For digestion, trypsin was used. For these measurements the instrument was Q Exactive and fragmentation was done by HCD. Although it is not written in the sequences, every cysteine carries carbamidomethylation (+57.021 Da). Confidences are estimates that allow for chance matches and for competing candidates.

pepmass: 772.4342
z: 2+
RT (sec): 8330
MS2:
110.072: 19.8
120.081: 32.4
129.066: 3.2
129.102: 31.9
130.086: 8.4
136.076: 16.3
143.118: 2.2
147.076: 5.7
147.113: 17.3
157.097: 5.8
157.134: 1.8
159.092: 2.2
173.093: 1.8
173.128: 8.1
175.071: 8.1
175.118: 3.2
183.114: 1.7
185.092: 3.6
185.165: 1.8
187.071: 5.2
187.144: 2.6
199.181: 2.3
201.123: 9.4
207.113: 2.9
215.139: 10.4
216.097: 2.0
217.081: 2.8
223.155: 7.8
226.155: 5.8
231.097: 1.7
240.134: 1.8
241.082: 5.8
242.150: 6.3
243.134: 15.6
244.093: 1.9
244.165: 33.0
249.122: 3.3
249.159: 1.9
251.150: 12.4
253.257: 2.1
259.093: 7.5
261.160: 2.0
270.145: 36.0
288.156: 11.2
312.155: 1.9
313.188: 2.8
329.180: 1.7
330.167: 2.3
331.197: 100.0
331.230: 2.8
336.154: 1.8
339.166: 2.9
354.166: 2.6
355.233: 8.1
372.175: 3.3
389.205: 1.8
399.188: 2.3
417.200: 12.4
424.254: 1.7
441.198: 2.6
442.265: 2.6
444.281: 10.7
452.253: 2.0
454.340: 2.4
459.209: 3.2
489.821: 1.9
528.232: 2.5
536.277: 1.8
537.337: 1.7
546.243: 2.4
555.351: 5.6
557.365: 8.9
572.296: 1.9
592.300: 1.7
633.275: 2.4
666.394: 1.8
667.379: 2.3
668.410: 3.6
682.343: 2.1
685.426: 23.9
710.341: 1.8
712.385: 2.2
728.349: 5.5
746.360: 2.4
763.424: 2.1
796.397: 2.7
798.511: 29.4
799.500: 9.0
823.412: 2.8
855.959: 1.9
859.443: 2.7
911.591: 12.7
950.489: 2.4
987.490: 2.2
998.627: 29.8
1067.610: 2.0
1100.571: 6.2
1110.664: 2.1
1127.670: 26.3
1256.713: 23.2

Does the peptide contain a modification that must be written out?
No modification to report.

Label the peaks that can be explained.
y1 = 147.113; y2 = 244.165; y3 = 331.197; y4 = 444.281; y5 = 557.365; y6 = 685.426; y7 = 798.511; y8 = 911.591; y9 = 998.627; y10 = 1127.670; y11 = 1256.713; b2 = 175.071; b3 = 288.156; b4 = 417.200; b5 = 546.243; b6 = 633.275; b7 = 746.360; b8 = 859.443; b9 = 987.490; b10 = 1100.571; y1-H2O = 129.102; y1-NH3 = 130.086; y2-H2O = 226.155; y3-H2O = 313.188; y6-NH3 = 668.410; b3-H2O = 270.145; b4-H2O = 399.188; b5-H2O = 528.232; b7-H2O = 728.349; a2 = 147.076; a4 = 389.205; precursor-H2O(2+) = 763.424; SP-CO internal = 157.097; SL-CO internal = 173.128; SL-H2O internal = 183.114; SP internal = 185.092; SL internal = 201.123; LE-CO internal = 215.139; ES internal = 217.081; EE-CO internal = 231.097; EE-H2O internal = 241.082; IQ internal = 242.150; LE internal = 243.134; EE internal = 259.093; SLE-H2O internal = 312.155; SLE internal = 330.167; LEE-H2O internal = 354.166; LIQ internal = 355.233; LEE internal = 372.175; SLIQ internal = 442.265; SLEE internal = 459.209

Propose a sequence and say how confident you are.
SSLEESLIQILSPK 99%

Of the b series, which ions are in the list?
b2, b3, b4, b5, b6, b7, b8, b9 and b10.

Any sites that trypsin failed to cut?
Missed sites: 0.